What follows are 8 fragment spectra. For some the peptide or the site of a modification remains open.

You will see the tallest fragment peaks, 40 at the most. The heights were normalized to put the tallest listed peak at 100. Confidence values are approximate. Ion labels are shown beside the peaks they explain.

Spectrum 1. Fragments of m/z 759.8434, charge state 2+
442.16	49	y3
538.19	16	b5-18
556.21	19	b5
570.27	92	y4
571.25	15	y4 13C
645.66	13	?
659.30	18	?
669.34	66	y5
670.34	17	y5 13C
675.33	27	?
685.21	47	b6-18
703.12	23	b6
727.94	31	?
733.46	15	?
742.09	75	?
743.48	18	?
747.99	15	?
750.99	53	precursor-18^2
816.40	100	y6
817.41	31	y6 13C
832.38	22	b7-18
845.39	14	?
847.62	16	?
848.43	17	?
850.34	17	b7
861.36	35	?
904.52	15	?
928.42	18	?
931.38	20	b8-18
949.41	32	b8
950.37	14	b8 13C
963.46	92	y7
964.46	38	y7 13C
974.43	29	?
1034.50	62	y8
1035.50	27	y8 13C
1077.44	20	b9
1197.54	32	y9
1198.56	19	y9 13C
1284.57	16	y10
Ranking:
1. M[Oxidation]SSYAFFVQTC[Carbamidomethyl]R[Label:13C(6)]	0.99

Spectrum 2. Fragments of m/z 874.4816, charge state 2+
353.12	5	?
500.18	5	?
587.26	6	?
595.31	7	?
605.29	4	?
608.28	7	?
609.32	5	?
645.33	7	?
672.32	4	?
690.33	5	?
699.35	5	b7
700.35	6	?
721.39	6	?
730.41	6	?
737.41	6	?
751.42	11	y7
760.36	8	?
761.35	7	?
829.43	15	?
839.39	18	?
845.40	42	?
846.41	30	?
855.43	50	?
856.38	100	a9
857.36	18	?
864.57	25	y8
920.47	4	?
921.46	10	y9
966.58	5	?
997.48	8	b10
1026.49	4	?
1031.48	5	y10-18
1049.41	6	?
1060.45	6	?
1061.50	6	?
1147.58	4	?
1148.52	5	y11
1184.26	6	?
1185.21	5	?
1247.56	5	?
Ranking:
1. DQSAVVVQGLPEGVAFK[Label:2H(4)]	0.80
2. anything else	0.20

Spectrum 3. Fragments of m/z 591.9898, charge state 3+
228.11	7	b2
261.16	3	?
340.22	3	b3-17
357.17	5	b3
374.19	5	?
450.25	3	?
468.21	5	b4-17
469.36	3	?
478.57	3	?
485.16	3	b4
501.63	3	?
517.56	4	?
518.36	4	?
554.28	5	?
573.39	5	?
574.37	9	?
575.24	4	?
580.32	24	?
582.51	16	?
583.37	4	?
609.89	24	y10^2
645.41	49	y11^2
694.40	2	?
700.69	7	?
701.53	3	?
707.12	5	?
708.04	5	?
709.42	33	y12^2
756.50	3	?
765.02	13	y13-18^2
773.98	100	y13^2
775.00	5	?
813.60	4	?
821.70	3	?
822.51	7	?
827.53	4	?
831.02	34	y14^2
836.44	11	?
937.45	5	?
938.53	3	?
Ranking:
1. LNEQASEEILK[Label:13C(6)15N(2)]VEQK[Label:13C(6)15N(2)]	0.90

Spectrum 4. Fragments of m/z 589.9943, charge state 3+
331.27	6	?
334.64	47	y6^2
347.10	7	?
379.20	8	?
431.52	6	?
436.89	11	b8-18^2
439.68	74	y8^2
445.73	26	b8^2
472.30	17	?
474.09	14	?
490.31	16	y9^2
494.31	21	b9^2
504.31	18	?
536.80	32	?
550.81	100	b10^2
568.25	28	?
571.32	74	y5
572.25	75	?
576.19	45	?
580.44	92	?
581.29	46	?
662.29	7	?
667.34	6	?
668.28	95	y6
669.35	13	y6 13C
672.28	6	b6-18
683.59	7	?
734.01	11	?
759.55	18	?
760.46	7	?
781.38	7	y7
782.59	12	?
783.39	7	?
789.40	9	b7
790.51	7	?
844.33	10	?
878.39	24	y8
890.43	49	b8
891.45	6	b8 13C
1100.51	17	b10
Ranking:
1. IGR[Label:13C(6)]IEDVTPIPSDSTR[Label:13C(6)]	0.90

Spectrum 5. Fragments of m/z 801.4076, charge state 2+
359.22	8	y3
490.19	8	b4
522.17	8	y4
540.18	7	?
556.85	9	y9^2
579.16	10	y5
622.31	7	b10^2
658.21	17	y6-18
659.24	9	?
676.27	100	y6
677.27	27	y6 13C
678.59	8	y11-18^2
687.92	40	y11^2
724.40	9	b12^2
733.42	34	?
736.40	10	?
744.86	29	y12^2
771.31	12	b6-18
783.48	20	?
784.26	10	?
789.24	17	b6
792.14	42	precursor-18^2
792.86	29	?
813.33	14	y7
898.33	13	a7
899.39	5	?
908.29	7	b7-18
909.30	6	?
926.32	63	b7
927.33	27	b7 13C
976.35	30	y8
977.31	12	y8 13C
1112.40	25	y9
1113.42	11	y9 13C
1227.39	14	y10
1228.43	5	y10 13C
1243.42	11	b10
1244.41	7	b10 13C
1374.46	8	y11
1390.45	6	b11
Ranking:
1. INFDK[Label:13C(6)15N(2)]YHPGYFGK[Label:13C(6)15N(2)]	0.99

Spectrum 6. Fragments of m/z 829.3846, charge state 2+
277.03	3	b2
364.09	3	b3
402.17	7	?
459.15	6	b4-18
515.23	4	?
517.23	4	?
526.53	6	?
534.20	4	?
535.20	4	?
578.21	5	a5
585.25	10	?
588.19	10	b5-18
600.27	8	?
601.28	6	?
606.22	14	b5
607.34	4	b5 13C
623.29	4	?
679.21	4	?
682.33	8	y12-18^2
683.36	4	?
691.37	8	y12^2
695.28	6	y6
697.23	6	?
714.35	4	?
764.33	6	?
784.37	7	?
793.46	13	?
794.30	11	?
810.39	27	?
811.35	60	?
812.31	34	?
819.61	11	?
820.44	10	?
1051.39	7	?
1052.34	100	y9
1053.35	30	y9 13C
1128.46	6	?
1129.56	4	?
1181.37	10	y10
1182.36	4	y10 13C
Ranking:
1. FESLEPEMNNQASR[Label:13C(6)]	0.70
2. anything else	0.30

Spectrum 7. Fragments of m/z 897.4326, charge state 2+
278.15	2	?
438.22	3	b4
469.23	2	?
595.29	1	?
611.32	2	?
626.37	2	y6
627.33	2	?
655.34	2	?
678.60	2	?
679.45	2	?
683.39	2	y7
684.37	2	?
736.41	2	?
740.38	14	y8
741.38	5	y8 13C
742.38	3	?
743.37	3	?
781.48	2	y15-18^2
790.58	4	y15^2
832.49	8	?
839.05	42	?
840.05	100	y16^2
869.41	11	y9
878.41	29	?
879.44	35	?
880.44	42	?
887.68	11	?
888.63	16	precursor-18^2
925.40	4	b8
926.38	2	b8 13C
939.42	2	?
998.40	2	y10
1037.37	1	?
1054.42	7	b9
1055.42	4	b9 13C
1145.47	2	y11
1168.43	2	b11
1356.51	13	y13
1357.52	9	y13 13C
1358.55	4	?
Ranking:
1. DVGR[Label:13C(6)15N(4)]PNFEEGGPTSVGR[Label:13C(6)15N(4)]	0.90

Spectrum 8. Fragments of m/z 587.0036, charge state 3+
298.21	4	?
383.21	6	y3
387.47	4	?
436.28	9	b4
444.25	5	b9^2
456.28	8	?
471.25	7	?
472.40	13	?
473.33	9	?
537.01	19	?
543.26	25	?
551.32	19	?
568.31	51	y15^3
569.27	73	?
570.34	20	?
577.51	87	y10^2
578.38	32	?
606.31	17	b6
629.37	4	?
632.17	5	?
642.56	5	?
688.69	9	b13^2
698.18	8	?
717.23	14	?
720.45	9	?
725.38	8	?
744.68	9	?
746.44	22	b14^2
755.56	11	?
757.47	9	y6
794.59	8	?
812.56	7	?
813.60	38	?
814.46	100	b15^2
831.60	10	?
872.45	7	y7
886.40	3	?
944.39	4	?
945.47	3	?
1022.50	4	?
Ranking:
1. GLK[Label:13C(6)15N(2)]EGIPALDNFLDK[Label:13C(6)15N(2)]L	0.99

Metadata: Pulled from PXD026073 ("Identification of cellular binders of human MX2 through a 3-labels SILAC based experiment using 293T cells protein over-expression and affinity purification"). Species of origin: Homo sapiens. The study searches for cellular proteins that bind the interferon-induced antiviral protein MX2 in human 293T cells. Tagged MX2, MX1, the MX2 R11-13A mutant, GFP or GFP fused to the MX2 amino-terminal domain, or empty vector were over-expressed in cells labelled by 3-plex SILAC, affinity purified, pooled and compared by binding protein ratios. SILAC-labelled 293T cells transfected with tagged constructs; streptavidin affinity purification; pooled samples on SDS-PAGE, in-gel trypsin digestion; nanoLC C18 reversed phase, Orbitrap Velos Pro, data-dependent Top20 CID. The digest was prepared with trypsin. The peptides were measured on LTQ Orbitrap Velos. Fragment tolerance: 0.5 m/z.